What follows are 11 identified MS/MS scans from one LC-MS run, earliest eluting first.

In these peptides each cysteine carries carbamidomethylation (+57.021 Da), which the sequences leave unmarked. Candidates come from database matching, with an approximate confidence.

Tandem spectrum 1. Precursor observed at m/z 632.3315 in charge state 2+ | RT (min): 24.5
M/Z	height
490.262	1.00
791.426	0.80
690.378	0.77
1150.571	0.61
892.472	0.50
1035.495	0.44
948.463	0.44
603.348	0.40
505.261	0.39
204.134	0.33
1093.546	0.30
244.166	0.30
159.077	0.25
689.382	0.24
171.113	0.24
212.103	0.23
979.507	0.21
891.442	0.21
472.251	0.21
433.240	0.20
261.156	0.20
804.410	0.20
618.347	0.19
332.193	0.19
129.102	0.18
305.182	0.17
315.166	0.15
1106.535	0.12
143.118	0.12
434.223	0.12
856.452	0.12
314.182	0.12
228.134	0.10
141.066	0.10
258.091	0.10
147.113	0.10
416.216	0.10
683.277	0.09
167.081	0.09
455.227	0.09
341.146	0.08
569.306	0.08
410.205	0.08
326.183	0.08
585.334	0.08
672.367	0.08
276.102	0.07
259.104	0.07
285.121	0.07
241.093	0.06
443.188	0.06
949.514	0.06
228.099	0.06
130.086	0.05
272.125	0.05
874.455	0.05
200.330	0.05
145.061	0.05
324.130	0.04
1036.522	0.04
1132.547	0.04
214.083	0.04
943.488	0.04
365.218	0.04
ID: LGGGSTTSIGTQGK
Confidence: 0.95
Monoisotopic mass: 1262.6466 Da
Backbone bonds with an ion: 13 of 13
Identified fragments:
129.102: y1-H2O+
130.086: y1-NH3+
143.118: a2+
145.061: int GS
147.113: y1+
171.113: b2+
204.134: y2+
228.134: b3+
259.104: int GGGS
314.182: y3-H2O+
315.166: y3-NH3+
332.193: y3+
416.216: y4-NH3+
433.240: y4+
455.227: b6-H2O+
472.251: y5-H2O+
490.262: y5+
585.334: y6-H2O+
603.348: y6+
672.367: y7-H2O+
690.378: y7+
791.426: y8+
892.472: y9+
979.507: y10+
1036.522: y11+
1093.546: y12+
1150.571: y13+
Further peaks fit a co-eluting peptide: ASASGSDALAETGK (2+, m/z 632.81): b2+ 159.077, y3+ 305.182, y4+ 434.223, y5+ 505.261, y6+ 618.347, y7+ 689.382, y8+ 804.410, y9+ 891.442, y10+ 948.463, y11+ 1035.495, y12+ 1106.535

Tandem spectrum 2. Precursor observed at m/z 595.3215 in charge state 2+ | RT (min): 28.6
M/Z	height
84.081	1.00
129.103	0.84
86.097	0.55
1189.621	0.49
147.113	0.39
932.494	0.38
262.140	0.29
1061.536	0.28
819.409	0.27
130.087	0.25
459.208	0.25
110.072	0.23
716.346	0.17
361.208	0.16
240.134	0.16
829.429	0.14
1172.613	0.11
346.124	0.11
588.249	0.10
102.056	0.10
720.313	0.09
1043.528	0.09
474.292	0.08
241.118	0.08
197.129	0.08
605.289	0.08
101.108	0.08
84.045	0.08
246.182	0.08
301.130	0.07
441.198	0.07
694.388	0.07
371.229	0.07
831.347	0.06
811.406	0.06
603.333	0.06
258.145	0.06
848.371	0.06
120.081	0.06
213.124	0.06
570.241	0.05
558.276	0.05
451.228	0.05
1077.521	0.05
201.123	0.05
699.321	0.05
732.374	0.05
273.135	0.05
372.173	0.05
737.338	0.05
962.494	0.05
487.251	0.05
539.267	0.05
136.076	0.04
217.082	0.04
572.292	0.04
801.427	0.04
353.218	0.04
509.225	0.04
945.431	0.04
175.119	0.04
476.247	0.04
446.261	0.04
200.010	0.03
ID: KELSEEIVDK
Confidence: 0.99
Monoisotopic mass: 1188.6238 Da
Backbone bonds with an ion: 9 of 9
Identified fragments:
84.045: imm. E-H2O
84.081: imm. K-NH3
86.097: imm. L/I
101.108: a1+
102.056: imm. E
129.103: y1-H2O+
130.087: y1-NH3+
147.113: y1+
201.123: int LS
217.082: int SE
240.134: b2-H2O+
241.118: b2-NH3+
258.145: b2+
262.140: y2+
346.124: int SEE
353.218: b3-H2O+
361.208: y3+
371.229: b3+
459.208: int ELSE
474.292: y4+
603.333: y5+
699.321: b6-NH3+
716.346: b6+
732.374: y6+
819.409: y7+
829.429: b7+
932.494: y8+
1043.528: b9+
1061.536: y9+
Further peaks fit a co-eluting peptide: KHDVTIIEQDEETAR (3+, m/z 595.30): y1+ 175.119, y4+ 476.247, y5+ 605.289, b6+ 694.388, y6+ 720.313, y7+ 848.371

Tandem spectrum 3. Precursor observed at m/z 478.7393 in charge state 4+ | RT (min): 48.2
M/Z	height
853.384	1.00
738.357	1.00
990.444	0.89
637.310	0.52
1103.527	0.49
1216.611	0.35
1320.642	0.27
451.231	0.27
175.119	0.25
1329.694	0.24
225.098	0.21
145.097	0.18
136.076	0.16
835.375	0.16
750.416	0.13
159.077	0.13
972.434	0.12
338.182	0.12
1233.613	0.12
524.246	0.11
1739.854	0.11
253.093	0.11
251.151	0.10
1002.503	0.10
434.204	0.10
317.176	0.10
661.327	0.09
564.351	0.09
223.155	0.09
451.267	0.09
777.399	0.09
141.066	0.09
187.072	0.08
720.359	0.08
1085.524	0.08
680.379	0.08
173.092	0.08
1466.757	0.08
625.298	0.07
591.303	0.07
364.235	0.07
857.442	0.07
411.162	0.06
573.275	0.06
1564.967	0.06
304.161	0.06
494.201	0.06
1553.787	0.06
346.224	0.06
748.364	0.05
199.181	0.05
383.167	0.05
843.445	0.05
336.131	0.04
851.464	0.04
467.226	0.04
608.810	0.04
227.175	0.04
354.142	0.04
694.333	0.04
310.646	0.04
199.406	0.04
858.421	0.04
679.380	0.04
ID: ATGESHILLHDTWFER
Confidence: 0.99
Monoisotopic mass: 1910.9275 Da
Backbone bonds with an ion: 13 of 15
Identified fragments:
141.066: int TG-H2O
145.097: a2+
159.077: int TG
173.092: b2+
175.119: y1+
187.072: int GE
199.181: int IL-CO
223.155: int HI-CO
225.098: int SH
227.175: int IL
251.151: int HI
253.093: int HD
304.161: y2+
310.646: y4-NH3++
336.131: int ESH-H2O
338.182: int SHI
354.142: int ESH
364.235: int HIL
411.162: int GESH
434.204: y3-NH3+
451.231: y3+
451.267: int SHIL
467.226: int ESHI
608.810: y9++
637.310: y4+
738.357: y5+
777.399: y12++
835.375: y6-H2O+
853.384: y6+
972.434: y7-H2O+
990.444: y7+
1085.524: y8-H2O+
1103.527: y8+
1216.611: y9+
1329.694: y10+
1466.757: y11+
1553.787: y12+
1739.854: y14+

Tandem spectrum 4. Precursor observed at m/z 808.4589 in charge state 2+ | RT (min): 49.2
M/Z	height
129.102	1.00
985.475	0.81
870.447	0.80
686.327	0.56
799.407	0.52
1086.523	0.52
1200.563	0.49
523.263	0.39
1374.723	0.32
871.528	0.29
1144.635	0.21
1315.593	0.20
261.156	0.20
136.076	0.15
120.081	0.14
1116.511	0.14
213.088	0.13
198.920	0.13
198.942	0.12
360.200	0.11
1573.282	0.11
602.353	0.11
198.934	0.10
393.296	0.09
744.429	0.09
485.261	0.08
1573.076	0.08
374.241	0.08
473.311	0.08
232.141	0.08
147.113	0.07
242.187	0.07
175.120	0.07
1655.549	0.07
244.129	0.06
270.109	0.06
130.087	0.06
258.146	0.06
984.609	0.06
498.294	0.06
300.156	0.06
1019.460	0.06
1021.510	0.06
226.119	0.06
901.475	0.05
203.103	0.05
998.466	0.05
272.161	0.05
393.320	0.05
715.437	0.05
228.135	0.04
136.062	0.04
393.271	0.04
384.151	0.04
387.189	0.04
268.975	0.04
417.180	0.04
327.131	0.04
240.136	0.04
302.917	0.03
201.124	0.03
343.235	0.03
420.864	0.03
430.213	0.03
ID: IKTECIGVIEVLNK
Confidence: 0.99
Monoisotopic mass: 1614.9015 Da
Backbone bonds with an ion: 11 of 13
Identified fragments:
129.102: y1-H2O+
130.087: y1-NH3+
147.113: y1+
242.187: b2+
244.129: y2-NH3+
261.156: y2+
343.235: b3+
374.241: y3+
473.311: y4+
602.353: y5+
715.437: y6+
871.528: y8+
901.475: b8+
984.609: y9+
1144.635: y10+
1374.723: y12+
Further peaks fit a co-eluting peptide: FGPDNTDALYYQGR (2+, m/z 808.87): y1+ 175.120, y2+ 232.141, y3+ 360.200, b4+ 417.180, y4+ 523.263, y5+ 686.327, y6+ 799.407, y7+ 870.447, y8+ 985.475, y9+ 1086.523, y10+ 1200.563, y11+ 1315.593

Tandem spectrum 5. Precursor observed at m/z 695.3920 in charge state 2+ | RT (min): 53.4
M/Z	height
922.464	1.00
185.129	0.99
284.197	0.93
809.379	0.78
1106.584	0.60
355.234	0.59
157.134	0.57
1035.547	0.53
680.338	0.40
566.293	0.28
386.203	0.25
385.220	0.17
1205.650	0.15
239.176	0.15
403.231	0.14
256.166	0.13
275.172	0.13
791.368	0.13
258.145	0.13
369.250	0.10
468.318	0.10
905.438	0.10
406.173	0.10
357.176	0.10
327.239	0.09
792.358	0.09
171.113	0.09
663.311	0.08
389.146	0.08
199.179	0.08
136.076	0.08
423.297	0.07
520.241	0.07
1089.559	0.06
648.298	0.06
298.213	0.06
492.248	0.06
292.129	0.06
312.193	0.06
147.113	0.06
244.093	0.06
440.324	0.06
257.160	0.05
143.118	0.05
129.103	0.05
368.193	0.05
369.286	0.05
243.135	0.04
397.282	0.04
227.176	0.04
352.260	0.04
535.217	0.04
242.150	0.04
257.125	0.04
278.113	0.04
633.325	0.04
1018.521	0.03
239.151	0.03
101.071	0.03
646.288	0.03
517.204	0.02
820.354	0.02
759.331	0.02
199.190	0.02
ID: ALVAIIENYQQK
Confidence: 0.99
Monoisotopic mass: 1388.7664 Da
Backbone bonds with an ion: 10 of 11
Identified fragments:
101.071: imm. Q
129.103: y1-H2O+
136.076: imm. Y
143.118: int VA-CO
147.113: y1+
157.134: a2+
171.113: int VA
185.129: b2+
199.179: int II-CO
227.176: int II
243.135: int IE
244.093: int EN
257.125: int QQ
257.160: y2-H2O+
258.145: y2-NH3+
275.172: y2+
278.113: int NY
284.197: b3+
292.129: int YQ
298.213: int AII
327.239: a4+
355.234: b4+
357.176: int IEN
385.220: y3-H2O+
386.203: y3-NH3+
397.282: int LVAI
403.231: y3+
406.173: int NYQ
440.324: a5+
468.318: b5+
520.241: int IENY
535.217: int ENYQ
566.293: y4+
663.311: y5-NH3+
680.338: y5+
791.368: y6-H2O+
792.358: y6-NH3+
809.379: y6+
905.438: y7-NH3+
922.464: y7+
1018.521: y8-NH3+
1035.547: y8+
1089.559: y9-NH3+
1106.584: y9+
1205.650: y10+

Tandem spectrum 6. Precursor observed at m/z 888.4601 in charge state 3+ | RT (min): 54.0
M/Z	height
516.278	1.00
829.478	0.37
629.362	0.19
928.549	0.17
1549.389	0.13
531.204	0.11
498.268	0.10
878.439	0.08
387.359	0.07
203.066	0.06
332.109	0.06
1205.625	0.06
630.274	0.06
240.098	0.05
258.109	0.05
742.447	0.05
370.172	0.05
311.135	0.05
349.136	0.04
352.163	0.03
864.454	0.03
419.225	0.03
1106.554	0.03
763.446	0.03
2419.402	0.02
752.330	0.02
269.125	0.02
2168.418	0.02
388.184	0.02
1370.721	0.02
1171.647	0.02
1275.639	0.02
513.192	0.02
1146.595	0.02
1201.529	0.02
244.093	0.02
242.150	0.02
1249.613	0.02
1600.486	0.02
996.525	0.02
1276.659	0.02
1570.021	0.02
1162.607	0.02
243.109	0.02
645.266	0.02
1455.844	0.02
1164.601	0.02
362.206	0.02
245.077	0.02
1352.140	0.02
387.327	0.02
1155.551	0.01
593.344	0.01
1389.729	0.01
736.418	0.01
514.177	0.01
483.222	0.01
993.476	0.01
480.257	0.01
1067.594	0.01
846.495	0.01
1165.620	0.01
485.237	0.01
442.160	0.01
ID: SDEQAVLQIHTAAENQVSIIPGGGTK
Confidence: 0.90
Monoisotopic mass: 2662.3562 Da
Backbone bonds with an ion: 12 of 25
Identified fragments:
203.066: b2+
240.098: int EQ-H2O
242.150: int LQ
243.109: int NQ
244.093: int EN
245.077: int DE
258.109: int EQ
269.125: int PGGG
332.109: b3+
362.206: y4+
370.172: int PGGGT
419.225: y5+
442.160: b4-H2O+
480.257: int QIHT
498.268: y6-H2O+
513.192: b5-H2O+
514.177: b5-NH3+
516.278: y6+
531.204: b5+
629.362: y7+
630.274: b6+
742.447: y8+
829.478: y9+
928.549: y10+
1275.639: b12-H2O+
1370.721: y14+

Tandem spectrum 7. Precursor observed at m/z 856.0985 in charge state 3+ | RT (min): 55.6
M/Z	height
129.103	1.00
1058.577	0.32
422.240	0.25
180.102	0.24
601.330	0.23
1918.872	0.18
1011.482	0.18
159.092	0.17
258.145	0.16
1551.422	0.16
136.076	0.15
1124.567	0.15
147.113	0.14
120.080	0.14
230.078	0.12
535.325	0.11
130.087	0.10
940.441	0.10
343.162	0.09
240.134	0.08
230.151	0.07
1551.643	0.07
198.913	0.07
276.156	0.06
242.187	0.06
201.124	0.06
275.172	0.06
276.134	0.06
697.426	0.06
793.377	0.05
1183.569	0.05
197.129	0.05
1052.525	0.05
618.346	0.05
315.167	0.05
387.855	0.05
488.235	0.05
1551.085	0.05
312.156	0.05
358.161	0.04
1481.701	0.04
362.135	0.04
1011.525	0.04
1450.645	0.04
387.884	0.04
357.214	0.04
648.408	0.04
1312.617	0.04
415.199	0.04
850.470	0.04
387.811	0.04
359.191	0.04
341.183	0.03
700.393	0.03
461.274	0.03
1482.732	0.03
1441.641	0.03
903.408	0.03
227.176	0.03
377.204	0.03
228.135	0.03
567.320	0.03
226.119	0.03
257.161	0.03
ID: LKDNLIDQGKEEMSDSDIIFQK
Confidence: 0.99
Monoisotopic mass: 2565.2632 Da
Backbone bonds with an ion: 13 of 21
Identified fragments:
120.080: imm. F
129.103: y1-H2O+
130.087: y1-NH3+
147.113: y1+
242.187: b2+
257.161: y2-H2O+
258.145: y2-NH3+
275.172: y2+
315.167: int GKE
343.162: int DNL
357.214: b3+
422.240: y3+
535.325: y4+
567.320: b5-NH3+
648.408: y5+
697.426: b6+
850.470: y7+
1052.525: y9+
1183.569: y10+
1312.617: y11+
1441.641: y12+
1918.872: b17+

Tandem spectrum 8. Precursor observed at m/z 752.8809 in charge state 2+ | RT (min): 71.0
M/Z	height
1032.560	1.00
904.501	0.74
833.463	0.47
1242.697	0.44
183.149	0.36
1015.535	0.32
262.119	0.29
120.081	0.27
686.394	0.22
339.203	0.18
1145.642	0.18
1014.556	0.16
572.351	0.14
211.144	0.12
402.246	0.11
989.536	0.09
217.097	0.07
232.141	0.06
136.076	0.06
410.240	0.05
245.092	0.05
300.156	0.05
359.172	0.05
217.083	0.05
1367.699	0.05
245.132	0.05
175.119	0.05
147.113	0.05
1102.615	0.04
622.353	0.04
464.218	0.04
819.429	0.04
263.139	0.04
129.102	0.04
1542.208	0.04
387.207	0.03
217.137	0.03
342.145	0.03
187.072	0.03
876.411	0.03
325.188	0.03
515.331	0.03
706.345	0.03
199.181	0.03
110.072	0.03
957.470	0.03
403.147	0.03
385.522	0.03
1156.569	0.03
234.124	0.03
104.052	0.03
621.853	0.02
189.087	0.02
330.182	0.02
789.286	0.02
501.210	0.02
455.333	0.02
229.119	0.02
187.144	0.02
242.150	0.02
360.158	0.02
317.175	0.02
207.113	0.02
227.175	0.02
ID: SEGEIGLILEMADK
Confidence: 0.90
Monoisotopic mass: 1503.7491 Da
Backbone bonds with an ion: 7 of 13
Identified fragments:
104.052: imm. M
129.102: y1-H2O+
147.113: y1+
189.087: a2+
217.083: b2+
403.147: b4+
464.218: y4+
706.345: y6+
819.429: y7+
989.536: y9+
1102.615: y10+
Further peaks fit a co-eluting peptide: FNPIQAFNGLGIGR (2+, m/z 752.41): y1+ 175.119, y2+ 232.141, b2+ 262.119, b3+ 359.172, y4+ 402.246, y5+ 515.331, y6+ 572.351, y7+ 686.394, y8+ 833.463, y9+ 904.501, y10+ 1032.560, y11+ 1145.642, y12+ 1242.697

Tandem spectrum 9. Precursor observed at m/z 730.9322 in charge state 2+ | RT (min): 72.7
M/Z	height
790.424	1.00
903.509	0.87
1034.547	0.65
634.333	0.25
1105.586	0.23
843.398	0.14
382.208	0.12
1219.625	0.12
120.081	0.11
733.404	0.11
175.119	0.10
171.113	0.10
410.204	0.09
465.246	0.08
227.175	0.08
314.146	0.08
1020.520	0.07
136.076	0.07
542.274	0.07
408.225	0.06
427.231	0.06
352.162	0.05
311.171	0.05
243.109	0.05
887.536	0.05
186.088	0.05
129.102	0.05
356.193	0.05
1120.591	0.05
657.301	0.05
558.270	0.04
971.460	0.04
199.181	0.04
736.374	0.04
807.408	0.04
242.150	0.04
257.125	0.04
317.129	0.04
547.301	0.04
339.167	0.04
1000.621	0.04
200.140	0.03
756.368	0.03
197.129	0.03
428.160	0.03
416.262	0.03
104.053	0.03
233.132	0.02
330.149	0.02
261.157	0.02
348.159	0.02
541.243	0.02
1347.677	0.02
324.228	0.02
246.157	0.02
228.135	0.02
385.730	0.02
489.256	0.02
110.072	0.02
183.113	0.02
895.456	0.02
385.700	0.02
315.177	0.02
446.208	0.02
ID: VTM(ox)LLGVPLLFNK
Confidence: 0.90
Monoisotopic mass: 1459.8473 Da
Backbone bonds with an ion: 5 of 12
Identified fragments:
104.053: imm. M
120.081: imm. F
129.102: y1-H2O+
183.113: b2-H2O+
261.157: y2+
330.149: b3-H2O+
348.159: b3+
408.225: y3+
887.536: y8+
1000.621: y9+
Further peaks fit a co-eluting peptide: LGANAMLGVSMAVAR (2+, m/z 730.89): b2+ 171.113, y1+ 175.119, b3+ 242.150, y2+ 246.157, b4+ 356.193, y4+ 416.262, b5+ 427.231, y5+ 547.301, b6+ 558.270, y6+ 634.333, y7+ 733.404, y8+ 790.424, y9+ 903.509, y10+ 1034.547, y11+ 1105.586, y12+ 1219.625

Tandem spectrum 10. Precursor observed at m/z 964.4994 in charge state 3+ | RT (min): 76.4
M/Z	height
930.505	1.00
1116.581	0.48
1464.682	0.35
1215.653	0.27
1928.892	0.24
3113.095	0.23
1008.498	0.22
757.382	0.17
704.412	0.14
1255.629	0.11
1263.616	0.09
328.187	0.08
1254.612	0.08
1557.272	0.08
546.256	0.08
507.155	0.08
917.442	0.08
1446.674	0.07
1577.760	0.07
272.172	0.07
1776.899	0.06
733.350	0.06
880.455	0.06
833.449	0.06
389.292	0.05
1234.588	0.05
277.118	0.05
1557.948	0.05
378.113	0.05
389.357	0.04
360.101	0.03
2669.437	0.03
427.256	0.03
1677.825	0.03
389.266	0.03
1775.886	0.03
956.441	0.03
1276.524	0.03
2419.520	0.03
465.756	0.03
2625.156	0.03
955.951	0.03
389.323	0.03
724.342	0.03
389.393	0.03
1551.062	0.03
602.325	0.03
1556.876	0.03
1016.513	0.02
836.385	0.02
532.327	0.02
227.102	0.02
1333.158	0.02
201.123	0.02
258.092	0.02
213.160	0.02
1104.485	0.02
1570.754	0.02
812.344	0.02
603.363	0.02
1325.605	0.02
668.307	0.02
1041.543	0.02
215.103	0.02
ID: LSDEALLHEPETELVVWPETAFIPR
Confidence: 0.99
Monoisotopic mass: 2890.4753 Da
Backbone bonds with an ion: 13 of 24
Identified fragments:
201.123: b2+
213.160: int LV
227.102: int EP
272.172: y2+
427.256: int EALL
465.756: y8++
532.327: y4+
546.256: int PETAF
603.363: y5+
704.412: y6+
833.449: y7+
930.505: y8+
1008.498: b9+
1116.581: y9+
1215.653: y10+
1234.588: b11+
1446.674: b13-H2O+
1464.682: b13+
1577.760: b14+
1775.886: b16+
1776.899: b16+ iso1

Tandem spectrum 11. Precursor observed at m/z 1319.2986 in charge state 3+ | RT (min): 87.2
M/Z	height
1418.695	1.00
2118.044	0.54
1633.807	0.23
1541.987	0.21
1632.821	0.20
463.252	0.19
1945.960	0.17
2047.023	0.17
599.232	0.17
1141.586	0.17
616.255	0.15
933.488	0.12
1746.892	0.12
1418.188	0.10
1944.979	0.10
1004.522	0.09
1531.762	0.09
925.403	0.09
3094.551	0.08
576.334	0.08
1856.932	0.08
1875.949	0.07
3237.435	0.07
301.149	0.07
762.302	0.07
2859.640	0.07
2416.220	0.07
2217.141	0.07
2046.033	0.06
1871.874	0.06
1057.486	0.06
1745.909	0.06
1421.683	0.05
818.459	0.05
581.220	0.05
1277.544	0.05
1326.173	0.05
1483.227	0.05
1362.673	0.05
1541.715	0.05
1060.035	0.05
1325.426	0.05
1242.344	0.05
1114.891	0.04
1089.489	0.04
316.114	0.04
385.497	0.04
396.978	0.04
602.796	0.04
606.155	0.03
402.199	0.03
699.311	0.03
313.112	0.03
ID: GEESNVYTLEGEGTCLVATAEITLGGYHADEILSQTK
Confidence: 0.90
Monoisotopic mass: 3954.8681 Da
Backbone bonds with an ion: 16 of 36
Identified fragments:
301.149: int SNV
316.114: b3+
463.252: y4+
576.334: y5+
599.232: b6-NH3+
616.255: b6+
762.302: b7-NH3+
818.459: y7+
933.488: y8+
1004.522: y9+
1141.586: y10+
1418.695: y13+
1531.762: y14+
1632.821: y15+
1745.909: y16+
1856.932: y17-H2O+
1945.960: y18+
2047.023: y19+
2118.044: y20+
2217.141: y21+

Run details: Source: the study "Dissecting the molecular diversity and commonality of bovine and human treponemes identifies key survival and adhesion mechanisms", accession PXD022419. Comparative genomics of bovine digital dermatitis treponemes, human treponemes and a bovine gastrointestinal treponeme, supported by shotgun proteomics of the sequenced strains grown in routine culture. Proteomes were used to confirm expression of genes unique to bovine strains, such as the phosphate utilisation cluster and the mannuronic acid sugar pathway. Sample details: organism: Treponema phagedenis; material: cell pellet. Peptides were produced with trypsin as the protease. Acquisition instrument: Q Exactive.